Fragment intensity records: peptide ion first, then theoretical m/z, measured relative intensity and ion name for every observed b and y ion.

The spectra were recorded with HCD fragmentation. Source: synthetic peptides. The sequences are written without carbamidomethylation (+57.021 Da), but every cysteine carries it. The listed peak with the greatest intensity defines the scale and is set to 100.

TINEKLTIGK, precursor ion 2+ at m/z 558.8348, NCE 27
(902.531,100) (y8)
(451.769,86) (y8(2+))
(215.139,51) (b2)
(204.134,38) (y2)
(508.311,24) (y9(2+))
(659.445,18) (y6)
(788.488,15) (y7)
(531.350,14) (y5)
(699.404,14) (b6)
(418.266,12) (y4)
(147.113,11) (y1)
(329.182,10) (b3)
(317.218,9) (y3)
(586.320,7) (b5)
(800.451,7) (b7)
(913.535,7) (b8)
(458.225,6) (b4)
(970.557,3) (b9)

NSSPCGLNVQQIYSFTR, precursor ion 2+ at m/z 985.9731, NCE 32
(841.920,100) (y14(2+))
(1042.532,72) (y8)
(673.330,62) (y5)
(1255.643,52) (y10)
(510.267,44) (y4)
(202.082,40) (b2)
(914.473,35) (y7)
(786.414,27) (y6)
(1141.600,26) (y9)
(1425.749,22) (y12)
(276.167,15) (y2)
(175.119,14) (y1)
(423.235,13) (y3)
(885.436,13) (y15(2+))
(1682.832,11) (y14)
(1368.727,8) (y11)
(289.114,7) (b3)
(716.303,5) (b7)
(929.415,5) (b9)
(1585.779,5) (y13)
(793.393,4) (y13(2+))
(603.219,1) (b6)

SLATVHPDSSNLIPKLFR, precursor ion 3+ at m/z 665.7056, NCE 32
(660.419,100) (y5)
(330.713,20) (y5(2+))
(693.891,18) (y12(2+))
(1109.522,18) (b11)
(1222.606,15) (b12)
(201.123,14) (b2)
(762.420,11) (y13(2+))
(773.503,9) (y6)
(609.336,8) (b6)
(897.997,8) (y16(2+))
(435.271,6) (y3)
(175.119,5) (y1)
(1386.774,5) (y12)
(272.160,4) (b3)
(373.208,4) (b4)
(555.265,4) (b11(2+))
(563.366,4) (y4)
(862.478,3) (y15(2+))
(1335.690,3) (b13)
(322.187,2) (y2)
(387.255,2) (y6(2+))
(587.851,2) (y10(2+))
(611.807,2) (b12(2+))
(995.479,2) (b10)
(1174.694,2) (y10)
(1289.721,2) (y11)
(472.277,1) (b5)
(811.954,1) (y14(2+))
(886.587,1) (y7)

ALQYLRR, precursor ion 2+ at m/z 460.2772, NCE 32
(175.119,100) (y1)
(368.217,49) (y5(2+))
(424.759,47) (y6(2+))
(185.128,40) (b2)
(745.436,30) (b6)
(313.187,27) (b3)
(607.367,25) (y4)
(735.426,20) (y5)
(444.304,12) (y3)
(304.187,9) (y4(2+))
(476.250,9) (b4)
(331.220,6) (y2)
(848.510,1) (y6)

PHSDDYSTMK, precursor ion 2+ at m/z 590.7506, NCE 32
(542.224,100) (y9(2+))
(235.119,97) (b2)
(946.382,92) (y8)
(147.113,25) (y1)
(278.153,18) (y2)
(629.296,16) (y5)
(1083.441,14) (y9)
(859.350,13) (y7)
(379.201,11) (y3)
(466.233,8) (y4)
(552.205,8) (b5)
(903.348,7) (b8)
(715.268,5) (b6)
(744.323,5) (y6)
(437.178,4) (b4)
(322.151,2) (b3)
(802.300,2) (b7)
(1034.388,2) (b9)

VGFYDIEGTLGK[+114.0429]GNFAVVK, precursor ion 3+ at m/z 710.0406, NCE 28
(912.978,100) (y16(2+))
(1033.579,94) (y9)
(734.420,87) (y7)
(831.446,87) (y15(2+))
(1015.023,80) (y18(2+))
(717.391,53) (y13(2+))
(147.113,42) (y1)
(773.933,39) (y14(2+))
(246.181,36) (y2)
(157.097,35) (b2)
(304.166,35) (b3)
(517.293,31) (y9(2+))
(652.870,31) (y12(2+))
(1304.732,30) (y12)
(986.512,26) (y17(2+))
(573.835,21) (y10(2+))
(1146.663,21) (y10)
(582.256,20) (b5)
(1433.775,20) (y13)
(976.557,15) (y8)
(488.782,13) (y8(2+))
(416.287,12) (y4)
(677.398,12) (y6)
(173.128,10) (y3(2+))

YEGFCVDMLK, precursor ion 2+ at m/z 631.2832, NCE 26
(969.453,100) (y8)
(293.113,42) (b2)
(765.363,22) (y6)
(1098.496,14) (y9)
(350.135,10) (b3)
(912.432,9) (y7)
(506.264,7) (y4)
(605.333,6) (y5)
(147.113,4) (y1)
(391.237,4) (y3)
(549.752,4) (y9(2+))
(260.197,3) (y2)
(497.203,3) (b4)
(383.185,2) (y6(2+))
(456.720,1) (y7(2+))
(485.230,1) (y8(2+))
(871.329,1) (b7)

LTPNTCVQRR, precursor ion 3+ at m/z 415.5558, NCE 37
(515.764,100) (y8(2+))
(467.238,70) (y7(2+))
(175.119,36) (y1)
(410.216,23) (y6(2+))
(215.139,17) (b2)
(359.693,6) (y5(2+))
(566.288,5) (y9(2+))
(558.347,3) (y4)
(718.378,3) (y5)
(331.220,2) (y2)
(459.279,2) (y3)
(819.425,2) (y6)
(279.677,1) (y4(2+))
(933.468,1) (y7)